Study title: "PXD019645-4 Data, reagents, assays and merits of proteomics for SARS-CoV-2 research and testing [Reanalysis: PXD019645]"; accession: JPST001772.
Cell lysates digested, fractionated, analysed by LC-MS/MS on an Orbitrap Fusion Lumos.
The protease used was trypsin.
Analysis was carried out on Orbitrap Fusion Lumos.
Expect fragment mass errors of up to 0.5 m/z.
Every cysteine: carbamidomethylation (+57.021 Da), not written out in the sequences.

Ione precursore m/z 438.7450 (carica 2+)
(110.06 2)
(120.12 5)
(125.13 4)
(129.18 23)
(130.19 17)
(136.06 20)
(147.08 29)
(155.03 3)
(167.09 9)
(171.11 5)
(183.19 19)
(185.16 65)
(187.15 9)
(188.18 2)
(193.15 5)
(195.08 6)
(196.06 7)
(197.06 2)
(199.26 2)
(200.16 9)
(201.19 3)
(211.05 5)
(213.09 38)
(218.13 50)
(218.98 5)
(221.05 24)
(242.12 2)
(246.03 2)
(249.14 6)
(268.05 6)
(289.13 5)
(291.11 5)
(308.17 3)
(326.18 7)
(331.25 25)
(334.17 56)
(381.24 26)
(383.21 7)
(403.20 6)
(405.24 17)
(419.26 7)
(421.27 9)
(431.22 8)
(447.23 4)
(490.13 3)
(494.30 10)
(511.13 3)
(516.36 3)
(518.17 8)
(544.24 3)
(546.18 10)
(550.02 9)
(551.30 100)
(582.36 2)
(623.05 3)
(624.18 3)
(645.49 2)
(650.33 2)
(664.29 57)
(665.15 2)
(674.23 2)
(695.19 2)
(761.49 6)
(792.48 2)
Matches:
- DPLGYIAK [99%]
Modified residues: none
Formula: C41H65N9O12
Explained intensity: 61%
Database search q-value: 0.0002
Observed mass: 875.475 Da
Order not fixed by the main ion series: none
Marked peaks: {"y5": 551.30, "a2": 185.16, "y6": 664.29, "y2": 218.13, "b2": 213.09, "y1": 147.08, "y7 2+": 381.24, "y3": 331.25, "y1-H2O": 129.18, "Imm-Y": 136.06, "y4": 494.30, "b5": 546.18, "y2-H2O": 200.16, "b4": 383.21, "b3": 326.18, "y7": 761.49, "b2-H2O": 195.08, "b3-H2O": 308.17, "y6 iso1": 665.15}